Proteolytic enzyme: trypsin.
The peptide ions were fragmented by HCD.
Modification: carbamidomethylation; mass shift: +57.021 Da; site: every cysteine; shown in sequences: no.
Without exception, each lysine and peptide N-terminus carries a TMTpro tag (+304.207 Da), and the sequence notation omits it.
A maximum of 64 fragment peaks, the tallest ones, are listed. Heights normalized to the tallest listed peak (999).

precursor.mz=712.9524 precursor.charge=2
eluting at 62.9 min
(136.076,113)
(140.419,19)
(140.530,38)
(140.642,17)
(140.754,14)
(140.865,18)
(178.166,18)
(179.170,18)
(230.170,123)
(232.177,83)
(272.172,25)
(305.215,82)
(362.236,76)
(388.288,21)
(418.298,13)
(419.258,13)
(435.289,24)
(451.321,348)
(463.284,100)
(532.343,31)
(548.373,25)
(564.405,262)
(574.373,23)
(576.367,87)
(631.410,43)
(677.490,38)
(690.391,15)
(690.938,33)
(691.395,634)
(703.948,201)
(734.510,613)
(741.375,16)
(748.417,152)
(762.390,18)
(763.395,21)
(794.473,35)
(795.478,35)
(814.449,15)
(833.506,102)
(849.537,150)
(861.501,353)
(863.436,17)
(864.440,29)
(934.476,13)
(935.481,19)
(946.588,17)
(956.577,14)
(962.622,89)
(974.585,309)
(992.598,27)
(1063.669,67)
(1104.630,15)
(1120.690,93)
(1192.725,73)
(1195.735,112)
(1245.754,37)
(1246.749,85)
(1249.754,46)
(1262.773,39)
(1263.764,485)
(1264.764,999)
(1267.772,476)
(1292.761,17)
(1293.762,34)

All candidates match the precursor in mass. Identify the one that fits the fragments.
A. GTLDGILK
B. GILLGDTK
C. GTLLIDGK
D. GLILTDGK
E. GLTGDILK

Candidate A: GTLDGILK. Compare the matched b and y ions: 15 for A, 6 for B, 9 for C, 6 for D and 11 for E.

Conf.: confident, 99%
Peak assignments: tag ion at 305.215 | b1 at 362.236 | a2 at 435.289 | y1 at 451.321 | b2 at 463.284 | y7 2+ at 532.343 | a3 at 548.373 | y2 at 564.405 | b3 at 576.367 | y3 at 677.490 | b4 at 691.395 | prec-H2O 2+ at 703.948 | y4 at 734.510 | b5 at 748.417 | a6 at 833.506 | y5 at 849.537 | b6 at 861.501 | a7 at 946.588 | b7-H2O at 956.577 | y6 at 962.622 | b7 at 974.585 | y7 at 1063.669